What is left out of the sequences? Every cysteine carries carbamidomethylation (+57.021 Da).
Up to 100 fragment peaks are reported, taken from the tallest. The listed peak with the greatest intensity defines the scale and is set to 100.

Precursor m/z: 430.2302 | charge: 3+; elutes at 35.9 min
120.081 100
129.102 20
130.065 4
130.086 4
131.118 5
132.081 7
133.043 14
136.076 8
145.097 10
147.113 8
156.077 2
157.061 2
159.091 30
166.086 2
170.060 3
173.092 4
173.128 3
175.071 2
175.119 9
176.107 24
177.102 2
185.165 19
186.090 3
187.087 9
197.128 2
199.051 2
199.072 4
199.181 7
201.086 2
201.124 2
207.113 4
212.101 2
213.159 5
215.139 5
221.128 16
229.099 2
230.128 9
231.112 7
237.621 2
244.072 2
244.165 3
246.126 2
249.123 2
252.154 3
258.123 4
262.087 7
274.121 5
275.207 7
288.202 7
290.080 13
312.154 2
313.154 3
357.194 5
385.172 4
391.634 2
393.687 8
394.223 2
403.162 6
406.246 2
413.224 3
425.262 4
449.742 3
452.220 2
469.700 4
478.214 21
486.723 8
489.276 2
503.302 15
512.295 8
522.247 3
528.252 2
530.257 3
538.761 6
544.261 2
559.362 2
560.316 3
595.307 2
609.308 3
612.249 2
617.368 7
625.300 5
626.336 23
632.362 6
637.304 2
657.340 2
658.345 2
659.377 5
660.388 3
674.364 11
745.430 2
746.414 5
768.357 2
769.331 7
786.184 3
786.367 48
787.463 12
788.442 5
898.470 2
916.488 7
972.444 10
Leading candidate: VLCELGNPMKK, 0.99
PTMs: only the fixed ones
Theoretical neutral mass: 1287.6679 Da
Bonds covered: 9 of 10
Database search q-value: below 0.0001
Taxon: Homo sapiens
Cleavage: one end was not made by the enzyme
Matched peaks: 147.113 y1 | 275.207 y2 | 406.246 y3 | 503.302 y4 | 252.154 y4²⁺ | 674.364 y6 | 394.223 y7²⁺ | 916.488 y8 | 538.761 y9²⁺ | 595.307 y10²⁺ | 213.159 b2 | 786.367 b7 | 129.102 y1-H2O | 130.086 y1-NH3 | 657.340 y6-NH3 | 898.470 y8-H2O | 449.742 y8-H2O²⁺ | 530.257 y9-NH3²⁺ | 768.357 b7-H2O | 185.165 a2 | 357.194 internal-PMK | 403.162 internal-LCE | 133.043 imm(C(cam))

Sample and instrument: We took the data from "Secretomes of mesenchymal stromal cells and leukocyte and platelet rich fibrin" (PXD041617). This sample is of Homo sapiens origin. Sample conditions: material: L-PRF conditioned medium; extract: conditioned medium, 3 kDa ultrafiltration. Cleavage enzyme: trypsin. Note that the data were acquired on LTQ Orbitrap Elite with HCD fragmentation.